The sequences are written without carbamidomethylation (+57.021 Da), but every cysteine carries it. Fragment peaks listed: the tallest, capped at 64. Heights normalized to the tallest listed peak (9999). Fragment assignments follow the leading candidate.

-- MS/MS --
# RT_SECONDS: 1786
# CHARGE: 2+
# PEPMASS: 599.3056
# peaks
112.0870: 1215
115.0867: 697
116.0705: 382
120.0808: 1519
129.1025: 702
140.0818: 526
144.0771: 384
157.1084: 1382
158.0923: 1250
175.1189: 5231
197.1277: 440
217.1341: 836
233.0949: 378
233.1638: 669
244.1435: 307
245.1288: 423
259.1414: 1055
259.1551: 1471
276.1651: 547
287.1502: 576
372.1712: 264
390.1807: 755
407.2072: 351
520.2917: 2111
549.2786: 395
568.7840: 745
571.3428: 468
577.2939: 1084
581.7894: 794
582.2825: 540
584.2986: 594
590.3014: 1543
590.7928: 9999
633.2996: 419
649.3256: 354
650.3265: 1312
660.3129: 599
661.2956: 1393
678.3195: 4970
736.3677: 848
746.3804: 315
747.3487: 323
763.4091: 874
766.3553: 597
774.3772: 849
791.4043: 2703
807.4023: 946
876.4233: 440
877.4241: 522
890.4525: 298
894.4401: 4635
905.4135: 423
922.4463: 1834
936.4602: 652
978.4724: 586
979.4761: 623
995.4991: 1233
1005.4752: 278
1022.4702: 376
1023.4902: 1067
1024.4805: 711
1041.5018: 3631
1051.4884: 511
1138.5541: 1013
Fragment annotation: 175.12 = y1+, 276.17 = y2+, 407.21 = y3+, 520.29 = y4+, 736.37 = y6+, 807.40 = y7+, 894.44 = y8+, 1041.50 = y9+, 549.28 = b5+, 678.32 = b6+, 791.40 = b7+, 922.45 = b8+, 1023.49 = b9+, 157.11 = y1-H2O+, 158.09 = y1-NH3+, 259.14 = y2-NH3+, 390.18 = y3-NH3+, 876.42 = y8-H2O+, 1024.48 = y9-NH3+, 287.15 = b2-NH3+, 660.31 = b6-H2O+, 661.30 = b6-NH3+, 774.38 = b7-NH3+, 905.41 = b8-NH3+, 1005.48 = b9-H2O+, 650.33 = a6+, 763.41 = a7+, 995.50 = a9+, 590.30 = p-H2O++, 590.79 = p-NH3++, 233.09 = internal MT, 112.09 = imm(R-NH3), 120.08 = imm(F)
Peptide matches:
* RFSASELMTR - 99%
Modifications: none; Elemental formula: C50H84N16O16S; Matched intensity: 76%; Observed mass: 1196.597 Da; Order not fixed by the main ion series: none

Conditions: Precursors were fragmented using HCD. These are synthetic peptides, not a digest.